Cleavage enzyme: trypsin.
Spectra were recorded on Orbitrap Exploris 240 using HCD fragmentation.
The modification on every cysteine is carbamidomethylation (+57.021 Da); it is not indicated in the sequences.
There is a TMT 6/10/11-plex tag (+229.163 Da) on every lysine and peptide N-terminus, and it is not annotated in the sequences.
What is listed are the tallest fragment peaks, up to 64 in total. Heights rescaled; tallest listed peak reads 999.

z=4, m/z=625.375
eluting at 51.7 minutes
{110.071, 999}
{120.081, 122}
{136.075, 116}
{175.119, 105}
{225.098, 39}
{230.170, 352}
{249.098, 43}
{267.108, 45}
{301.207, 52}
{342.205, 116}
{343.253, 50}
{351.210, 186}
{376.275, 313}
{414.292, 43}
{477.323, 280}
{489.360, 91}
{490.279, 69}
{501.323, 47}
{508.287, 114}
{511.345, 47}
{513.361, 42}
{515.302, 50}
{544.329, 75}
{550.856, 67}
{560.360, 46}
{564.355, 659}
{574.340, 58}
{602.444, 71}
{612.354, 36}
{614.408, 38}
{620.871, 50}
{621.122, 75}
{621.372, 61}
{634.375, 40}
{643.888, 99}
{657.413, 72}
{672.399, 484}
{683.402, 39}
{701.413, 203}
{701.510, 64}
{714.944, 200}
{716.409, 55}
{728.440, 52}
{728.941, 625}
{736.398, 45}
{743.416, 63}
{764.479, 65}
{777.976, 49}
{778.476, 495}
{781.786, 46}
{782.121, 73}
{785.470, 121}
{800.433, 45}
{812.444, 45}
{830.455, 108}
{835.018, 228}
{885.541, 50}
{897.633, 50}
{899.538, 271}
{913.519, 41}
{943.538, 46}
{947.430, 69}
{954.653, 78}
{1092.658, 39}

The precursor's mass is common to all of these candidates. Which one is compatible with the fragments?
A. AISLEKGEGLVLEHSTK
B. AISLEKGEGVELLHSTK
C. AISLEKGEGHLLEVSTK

Select A (AISLEKGEGLVLEHSTK). Matched b and y ions per candidate: 18 for A, 13 for B and 10 for C.

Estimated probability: 0.99
Fragment matches: imm H 110.07 | internal HS 225.10 | cleaved tag 230.17 | internal EH-H2O 249.10 | internal EH 267.11 | b1 301.21 | y4-H2O 2+ 342.21 | y4 2+ 351.21 | y1 376.28 | b2 414.29 | y2 477.32 | b3 501.32 | internal EKG 544.33 | b6 2+ 550.86 | y3 564.36 | b4 614.41 | p-H2O 4+ 620.87 | p-NH3 4+ 621.12 | p-NH3 4+ isotope 621.37 | b8 2+ 643.89 | internal LEKG 657.41 | b9 2+ 672.40 | y4-H2O 683.40 | y4 701.41 | b10 2+ 728.94 | b11 2+ 778.48 | y5-H2O 812.44 | y5 830.46 | b12 2+ 835.02 | b13 2+ 899.54 | y6 943.54